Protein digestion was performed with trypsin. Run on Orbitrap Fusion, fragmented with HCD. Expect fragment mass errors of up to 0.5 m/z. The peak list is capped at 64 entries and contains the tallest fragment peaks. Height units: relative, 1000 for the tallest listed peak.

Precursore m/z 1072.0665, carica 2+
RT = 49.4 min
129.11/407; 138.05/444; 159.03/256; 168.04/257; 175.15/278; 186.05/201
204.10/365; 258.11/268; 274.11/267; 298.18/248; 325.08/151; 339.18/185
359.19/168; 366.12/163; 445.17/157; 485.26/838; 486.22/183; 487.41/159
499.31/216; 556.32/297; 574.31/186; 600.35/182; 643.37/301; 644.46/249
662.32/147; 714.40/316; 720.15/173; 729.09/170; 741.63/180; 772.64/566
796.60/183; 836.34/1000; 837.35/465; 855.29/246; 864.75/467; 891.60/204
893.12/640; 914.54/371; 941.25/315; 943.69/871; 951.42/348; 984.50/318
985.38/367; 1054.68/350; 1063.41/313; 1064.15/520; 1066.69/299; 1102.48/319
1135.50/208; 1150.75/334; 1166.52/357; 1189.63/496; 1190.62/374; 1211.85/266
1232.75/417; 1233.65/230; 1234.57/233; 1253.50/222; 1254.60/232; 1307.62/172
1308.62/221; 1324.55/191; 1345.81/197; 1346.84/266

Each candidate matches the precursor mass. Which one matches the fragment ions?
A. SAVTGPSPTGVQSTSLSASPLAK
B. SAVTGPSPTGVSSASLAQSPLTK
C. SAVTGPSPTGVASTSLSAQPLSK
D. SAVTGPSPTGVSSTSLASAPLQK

Answer: D
Series b and y, matched ions: 12 for A, 13 for B, 13 for C and 18 for D.

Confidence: very strong, 99%
Labelled peaks: y4 = 485.26, y5 = 556.32, y6 = 643.37, y7 = 714.40, y9 = 914.54, y11 = 1102.48, y12 = 1189.63, y14 = 1345.81, y16²⁺ = 772.64, y18²⁺ = 864.75, y19²⁺ = 893.12, y20²⁺ = 943.69, b2 = 159.03, b3 = 258.11, b4 = 359.19, b7 = 600.35, b10 = 855.29, y1-H2O = 129.11, prec-H2O²⁺ = 1063.41, y4 iso1 = 486.22, y12 iso1 = 1190.62